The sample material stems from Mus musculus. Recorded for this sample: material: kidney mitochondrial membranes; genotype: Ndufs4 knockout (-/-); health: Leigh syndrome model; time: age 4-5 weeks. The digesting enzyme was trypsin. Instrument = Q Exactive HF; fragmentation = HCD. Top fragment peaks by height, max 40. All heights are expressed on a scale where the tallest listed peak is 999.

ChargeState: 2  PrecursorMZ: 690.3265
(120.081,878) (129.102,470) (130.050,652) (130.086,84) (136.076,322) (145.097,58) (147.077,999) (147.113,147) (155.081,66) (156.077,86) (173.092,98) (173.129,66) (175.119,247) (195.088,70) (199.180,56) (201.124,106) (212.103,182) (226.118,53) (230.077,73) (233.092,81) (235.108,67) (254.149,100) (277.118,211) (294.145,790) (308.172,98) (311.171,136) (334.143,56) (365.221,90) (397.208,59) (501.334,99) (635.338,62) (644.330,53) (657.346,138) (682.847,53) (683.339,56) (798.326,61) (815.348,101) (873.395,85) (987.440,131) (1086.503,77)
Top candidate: ATVKDENDNVFQ
Reliability: 99%
Alternatives: none close
Mods: none
Precursor error: +1.4 ppm
Measured neutral mass: 1378.638 Da
Termini: one end was not made by the enzyme
Stretches of unproven order: A1-T2, V3-E6, N7-D8
Peak identities:
m/z 147.077: y1
m/z 294.145: y2
m/z 173.092: b2
m/z 644.330: b6
m/z 873.395: b8
m/z 987.440: b9
m/z 1086.503: b10
m/z 130.050: y1-NH3
m/z 277.118: y2-NH3
m/z 155.081: b2-H2O
m/z 254.149: b3-H2O
m/z 145.097: a2
m/z 173.129: internal TV-CO
m/z 201.124: internal TV
m/z 230.077: internal ND
m/z 120.081: imm. F